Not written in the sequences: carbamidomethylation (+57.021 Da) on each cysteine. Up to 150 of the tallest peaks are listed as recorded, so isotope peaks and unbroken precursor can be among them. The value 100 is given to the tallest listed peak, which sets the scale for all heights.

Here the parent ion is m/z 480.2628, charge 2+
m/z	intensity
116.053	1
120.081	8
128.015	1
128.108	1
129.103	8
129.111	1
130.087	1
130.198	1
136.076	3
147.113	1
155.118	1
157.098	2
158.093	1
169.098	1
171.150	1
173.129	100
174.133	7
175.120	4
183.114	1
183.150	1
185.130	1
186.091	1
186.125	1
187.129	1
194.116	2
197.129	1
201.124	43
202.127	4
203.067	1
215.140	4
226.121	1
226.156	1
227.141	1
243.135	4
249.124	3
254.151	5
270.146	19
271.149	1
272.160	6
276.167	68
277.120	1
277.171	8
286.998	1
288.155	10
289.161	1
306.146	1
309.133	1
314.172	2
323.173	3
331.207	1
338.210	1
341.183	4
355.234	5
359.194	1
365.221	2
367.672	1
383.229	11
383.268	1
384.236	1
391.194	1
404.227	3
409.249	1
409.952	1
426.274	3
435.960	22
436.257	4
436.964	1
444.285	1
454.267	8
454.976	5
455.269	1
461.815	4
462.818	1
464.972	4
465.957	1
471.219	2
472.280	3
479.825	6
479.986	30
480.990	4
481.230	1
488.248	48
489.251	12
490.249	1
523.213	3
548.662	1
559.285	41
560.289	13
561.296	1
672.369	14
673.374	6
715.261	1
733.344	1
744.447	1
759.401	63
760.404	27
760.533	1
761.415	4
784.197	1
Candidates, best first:
1) SLSLAPDTR [secure]
Explained intensity: 76%; Protein match: Guanine nucleotide-binding protein G(I)/G(S)/G(T) subunit beta-1 (GNB1, P62873); Position in protein: 189-197
Interpreted peaks: a2+ at 173.13, y2+ at 276.17, y7+ at 759.40, y4+ at 488.25, b2+ at 201.12, y5+ at 559.29, y7+ iso1 at 760.40, b3-H2O+ at 270.15, y6+ at 672.37, y5+ iso1 at 560.29, y4+ iso1 at 489.25, b4-H2O+ at 383.23, b3+ at 288.16, b5-H2O+ at 454.27, y2+ iso1 at 277.17, a2+ iso1 at 174.13, internal SLA at 272.16, y6+ iso1 at 673.37, internal SLA-H2O at 254.15, y1+ at 175.12, b2+ iso1 at 202.13, b5+ at 472.28, y4-NH3+ at 471.22, b3+ iso1 at 289.16, b3-H2O+ iso1 at 271.15, b5-H2O+ iso1 at 455.27, y3+ at 391.19, b4-H2O+ iso1 at 384.24, b2-H2O+ at 183.11, a5+ at 444.29, y5+ iso2 at 561.30, y4+ iso2 at 490.25, internal LA at 185.13, internal AP at 169.10, y1-NH3+ at 158.09

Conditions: Sample source (organism): Homo sapiens. Fragmentation technique: HCD.